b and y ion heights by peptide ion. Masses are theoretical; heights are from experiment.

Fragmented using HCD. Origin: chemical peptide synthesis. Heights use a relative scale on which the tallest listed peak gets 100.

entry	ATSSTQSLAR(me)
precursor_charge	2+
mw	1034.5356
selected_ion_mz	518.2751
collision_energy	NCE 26
173.0921 / 37 [b2]
189.1346 / 9 [y1]
260.1717 / 13 [y2]
345.2007 / 11 [y6++]
373.2558 / 4 [y3]
432.2327 / 15 [y8++]
460.2878 / 40 [y4]
482.7565 / 14 [y9++]
588.3464 / 44 [y5]
689.3940 / 46 [y6]
776.4261 / 54 [y7]
863.4581 / 100 [y8]

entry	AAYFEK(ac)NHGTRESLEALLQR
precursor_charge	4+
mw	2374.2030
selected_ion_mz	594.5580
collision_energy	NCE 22
143.0815 / 9 [b2]
303.1775 / 1 [y2]
306.1448 / 4 [b3]
416.2616 / 4 [y3]
529.3456 / 1 [y4]
541.9569 / 1 [y14+++]
598.6588 / 3 [y15+++]
600.3828 / 2 [y5]
616.2955 / 1 [b16+++]
641.6729 / 17 [y16+++]
690.6957 / 51 [y17+++]
745.0502 / 100 [y18+++]
768.7292 / 12 [y19+++]
812.4317 / 1 [y14++]
888.4210 / 2 [b15++]
923.9396 / 5 [b16++]

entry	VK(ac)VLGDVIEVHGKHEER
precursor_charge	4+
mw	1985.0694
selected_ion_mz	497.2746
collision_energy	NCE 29
175.1190 / 8 [y1]
270.1812 / 53 [b2]
285.6352 / 6 [y4++]
298.1510 / 3 [y7+++]
304.1616 / 15 [y2]
331.1738 / 4 [y8+++]
369.2496 / 29 [b3]
374.1880 / 1 [y9+++]
378.1934 / 6 [y6++]
411.8827 / 21 [y10+++]
433.2041 / 5 [y3]
444.9055 / 6 [y11+++]
446.7228 / 55 [y7++]
482.3337 / 10 [b4]
483.2478 / 1 [y12+++]
496.2570 / 39 [y8++]
502.2549 / 2 [y13+++]
539.3552 / 5 [b5]
539.9496 / 7 [y14+++]
560.7783 / 100 [y9++]
570.2631 / 14 [y4]
572.9724 / 4 [y15+++]
617.3204 / 96 [y10++]
629.6743 / 7 [y16+++]
654.3821 / 46 [b6]
666.8546 / 13 [y11++]
698.3580 / 6 [y5]
724.3680 / 12 [y12++]
752.8788 / 74 [y13++]
755.3795 / 27 [y6]
809.4208 / 24 [y14++]
866.5346 / 3 [b8]
892.4384 / 10 [y7]
991.5068 / 3 [y8]
1120.5494 / 4 [y9]